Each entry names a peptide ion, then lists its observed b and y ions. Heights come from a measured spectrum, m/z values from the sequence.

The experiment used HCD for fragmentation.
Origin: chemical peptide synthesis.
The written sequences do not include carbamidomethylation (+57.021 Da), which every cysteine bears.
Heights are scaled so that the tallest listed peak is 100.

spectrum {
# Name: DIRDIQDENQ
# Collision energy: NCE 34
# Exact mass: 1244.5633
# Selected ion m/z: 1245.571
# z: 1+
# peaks
[147.08, 2] y1|[229.12, 19] b2|[261.12, 4] y2|[385.22, 21] b3|[390.16, 1] y3|[500.25, 27] b4
[505.19, 3] y4|[613.33, 5] b5|[633.25, 4] y5|[741.39, 41] b6|[856.42, 88] b7|[985.46, 21] b8
[1017.46, 4] y8|[1099.50, 14] b9|[1130.54, 100] y9
}

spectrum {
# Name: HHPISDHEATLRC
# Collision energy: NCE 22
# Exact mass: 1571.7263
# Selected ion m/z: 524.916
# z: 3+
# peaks
[179.05, 3] y1|[275.13, 40] b2|[335.15, 1] y2|[412.69, 9] b7++|[443.71, 8] y7++|[448.23, 2] y3
[477.21, 16] b8++|[501.23, 2] y8++|[512.73, 6] b9++|[544.74, 3] y9++|[549.28, 6] y4|[620.32, 12] y5
[649.81, 100] y11++|[687.32, 4] b6|[697.85, 1] b12++|[718.34, 11] y12++|[749.36, 5] y6
}

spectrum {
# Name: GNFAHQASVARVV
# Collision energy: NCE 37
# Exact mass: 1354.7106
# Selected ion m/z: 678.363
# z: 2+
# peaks
[118.09, 1] y1|[172.07, 51] b2|[217.15, 4] y2|[319.14, 53] b3|[373.26, 6] y3|[390.18, 8] b4
[415.25, 1] y8++|[444.29, 15] y4|[483.78, 38] y9++|[519.30, 5] y10++|[527.24, 20] b5|[543.36, 9] y5
[570.29, 10] b11++|[592.83, 4] y11++|[619.82, 2] b12++|[630.39, 36] y6|[649.85, 2] y12++|[655.29, 10] b6
[701.43, 94] y7|[726.33, 4] b7|[829.49, 100] y8|[912.43, 1] b9|[966.55, 59] y9|[983.47, 1] b10
[1037.59, 22] y10|[1184.65, 3] y11
}

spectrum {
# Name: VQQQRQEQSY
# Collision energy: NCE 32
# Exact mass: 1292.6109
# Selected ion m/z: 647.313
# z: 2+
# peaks
[182.08, 48] y1|[228.13, 78] b2|[269.11, 57] y2|[356.19, 11] b3|[384.71, 4] b6++|[397.17, 7] y3
[449.23, 16] b7++|[484.25, 4] b4|[513.26, 14] b8++|[533.75, 3] y8++|[556.78, 8] b9++|[597.78, 3] y9++
[640.35, 19] b5|[654.27, 2] y5|[768.41, 20] b6|[810.37, 26] y6|[897.45, 67] b7|[938.43, 36] y7
[1025.51, 42] b8|[1066.49, 100] y8|[1112.54, 5] b9|[1194.55, 5] y9
}